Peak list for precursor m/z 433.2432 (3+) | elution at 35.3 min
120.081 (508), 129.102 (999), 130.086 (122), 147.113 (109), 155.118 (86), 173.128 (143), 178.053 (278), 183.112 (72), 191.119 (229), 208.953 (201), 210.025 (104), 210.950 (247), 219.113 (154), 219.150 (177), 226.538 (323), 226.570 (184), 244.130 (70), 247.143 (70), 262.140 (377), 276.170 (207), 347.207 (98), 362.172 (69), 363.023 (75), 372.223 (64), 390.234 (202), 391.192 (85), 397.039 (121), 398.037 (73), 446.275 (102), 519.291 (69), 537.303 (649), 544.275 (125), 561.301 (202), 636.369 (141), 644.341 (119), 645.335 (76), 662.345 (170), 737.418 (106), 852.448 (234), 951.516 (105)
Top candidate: KAFVDTVFKDK - very strong
Theoretical neutral mass: 1296.7078 Da; Precursor error: -0.0 ppm; Cleavages seen: 8 of 10; Stretches of unproven order: K1-F3
Matched peaks: y1+ (147.11), y2+ (262.14), y3+ (390.23), y4+ (537.30), y5+ (636.37), y6+ (737.42), y7+ (852.45), y8+ (951.52), b3+ (347.21), b4+ (446.28), b5+ (561.30), b6+ (662.35), y1-H2O+ (129.10), y1-NH3+ (130.09), y2-H2O+ (244.13), y3-H2O+ (372.22), y4-H2O+ (519.29), b2-NH3+ (183.11), b5-NH3+ (544.28), b6-H2O+ (644.34), int. AF-CO (191.12), int. AF (219.11), int. FV-CO (219.15), int. FV (247.14), int. FK (276.17), int. FVD (362.17), immonium F (120.08)

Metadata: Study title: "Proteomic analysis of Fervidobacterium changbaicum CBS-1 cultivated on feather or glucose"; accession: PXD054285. Organism of origin: Fervidobacterium changbaicum. Sample conditions: strain: CBS-1; genome: CP026721. The enzyme used for digestion was trypsin. Instrument used: Orbitrap Exploris 480.